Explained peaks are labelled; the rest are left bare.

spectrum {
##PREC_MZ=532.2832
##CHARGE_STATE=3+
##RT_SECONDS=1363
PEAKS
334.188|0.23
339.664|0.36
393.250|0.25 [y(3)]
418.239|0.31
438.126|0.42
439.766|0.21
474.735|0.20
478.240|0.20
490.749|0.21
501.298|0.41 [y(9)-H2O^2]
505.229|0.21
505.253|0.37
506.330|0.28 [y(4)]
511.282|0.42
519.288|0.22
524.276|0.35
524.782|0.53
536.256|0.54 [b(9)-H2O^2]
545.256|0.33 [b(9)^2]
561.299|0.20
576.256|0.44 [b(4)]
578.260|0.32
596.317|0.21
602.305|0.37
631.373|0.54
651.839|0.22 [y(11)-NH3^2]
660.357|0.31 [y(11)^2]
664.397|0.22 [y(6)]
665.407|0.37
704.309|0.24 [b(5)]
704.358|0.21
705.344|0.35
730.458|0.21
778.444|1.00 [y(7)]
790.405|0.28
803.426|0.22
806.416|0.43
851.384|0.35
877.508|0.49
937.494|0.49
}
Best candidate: M[Oxidation]KYHQINSALFVK [0.99]
Explained intensity: 31%
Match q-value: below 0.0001
Measured neutral mass: 1593.828 Da
Residues whose order the peaks leave open: M1-K2, Y3-H4, S8-A9, F11-K13

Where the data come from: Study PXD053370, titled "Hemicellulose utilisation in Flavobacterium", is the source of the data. Sample origin: Flavobacterium sp. F52. Sample conditions: material: whole cells; medium: minimal A medium with glucose. Proteolysis was carried out with trypsin. Acquired on Orbitrap Fusion.